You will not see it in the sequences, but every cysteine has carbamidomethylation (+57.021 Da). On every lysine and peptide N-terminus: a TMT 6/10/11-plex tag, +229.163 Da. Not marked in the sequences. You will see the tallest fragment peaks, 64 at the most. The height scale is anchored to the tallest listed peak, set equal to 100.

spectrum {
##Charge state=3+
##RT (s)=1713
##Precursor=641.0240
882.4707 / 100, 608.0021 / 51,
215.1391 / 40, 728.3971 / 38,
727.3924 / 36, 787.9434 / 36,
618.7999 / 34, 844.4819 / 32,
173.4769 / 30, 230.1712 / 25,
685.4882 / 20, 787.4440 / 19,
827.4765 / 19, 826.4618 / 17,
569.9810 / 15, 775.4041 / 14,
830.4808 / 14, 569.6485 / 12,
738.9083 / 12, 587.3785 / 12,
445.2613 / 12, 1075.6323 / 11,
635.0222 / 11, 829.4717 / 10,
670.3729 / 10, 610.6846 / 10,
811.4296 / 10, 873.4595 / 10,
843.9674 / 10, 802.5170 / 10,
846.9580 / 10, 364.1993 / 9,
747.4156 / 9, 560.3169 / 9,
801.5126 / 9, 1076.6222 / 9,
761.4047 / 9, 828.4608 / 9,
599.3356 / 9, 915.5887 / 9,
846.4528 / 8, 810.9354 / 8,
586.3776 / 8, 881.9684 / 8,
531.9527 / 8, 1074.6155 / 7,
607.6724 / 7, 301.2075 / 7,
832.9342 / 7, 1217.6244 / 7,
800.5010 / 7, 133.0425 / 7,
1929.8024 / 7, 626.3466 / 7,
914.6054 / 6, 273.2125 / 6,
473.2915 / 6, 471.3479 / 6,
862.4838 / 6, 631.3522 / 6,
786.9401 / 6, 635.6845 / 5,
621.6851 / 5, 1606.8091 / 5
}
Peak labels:
215.1391: y2
685.4882: y4
626.3466: y9^2
738.9083: y12^2
810.9354: y14^2
301.2075: b1
445.2613: b3
599.3356: b5
670.3729: b6
727.3924: b7
826.4618: b8
273.2125: a1
635.0222: parent-H2O^3
133.0425: imm. C(cam)
230.1712: cleaved tag
811.4296: y14^2 isotope
ID: AGSPGAGVCIDKLPV, carrying a sodium ion in place of a proton (+21.982 Da) at an undetermined site
Estimated probability: 90%
Other possibilities: none
Observed mass: 1920.050 Da

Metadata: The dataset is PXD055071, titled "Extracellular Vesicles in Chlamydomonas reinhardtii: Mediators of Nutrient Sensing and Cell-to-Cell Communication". Origin (species): Chlamydomonas reinhardtii. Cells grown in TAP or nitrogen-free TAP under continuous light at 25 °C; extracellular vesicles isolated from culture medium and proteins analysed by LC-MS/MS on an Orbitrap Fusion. Recorded for this sample: material: extracellular vesicles from culture medium. Proteins were cut into peptides with trypsin. Run on Orbitrap Fusion, fragmented with HCD.